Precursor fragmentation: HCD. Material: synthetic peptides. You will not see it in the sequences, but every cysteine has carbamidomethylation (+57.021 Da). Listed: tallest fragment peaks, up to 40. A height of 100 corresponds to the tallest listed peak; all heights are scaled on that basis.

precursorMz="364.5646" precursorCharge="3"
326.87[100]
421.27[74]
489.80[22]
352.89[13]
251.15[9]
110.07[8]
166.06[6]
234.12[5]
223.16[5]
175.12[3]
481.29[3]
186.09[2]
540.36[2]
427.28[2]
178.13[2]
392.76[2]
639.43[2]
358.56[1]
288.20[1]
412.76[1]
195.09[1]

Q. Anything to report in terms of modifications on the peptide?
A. No.

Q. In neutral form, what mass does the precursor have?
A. 1090.672 Da, from (m/z − 1.00728) × 3.

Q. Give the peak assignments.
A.
y1 +R	175.12
y2 +L	288.20
y6++	392.76
y7++ +G	421.27
y8++ +H	489.80
y8+++	326.87
b2 +LH	251.15
y3-NH3	427.28
y4-NH3	540.36
y5-NH3	639.43
y7-NH3++	412.76
y8-NH3++	481.29
a2	223.16
prec-H2O+++	358.56
internal-GQ	186.09
internal-HG	195.09
immonium H	110.07

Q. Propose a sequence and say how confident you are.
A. LHGQVLRLR
How sure: 0.99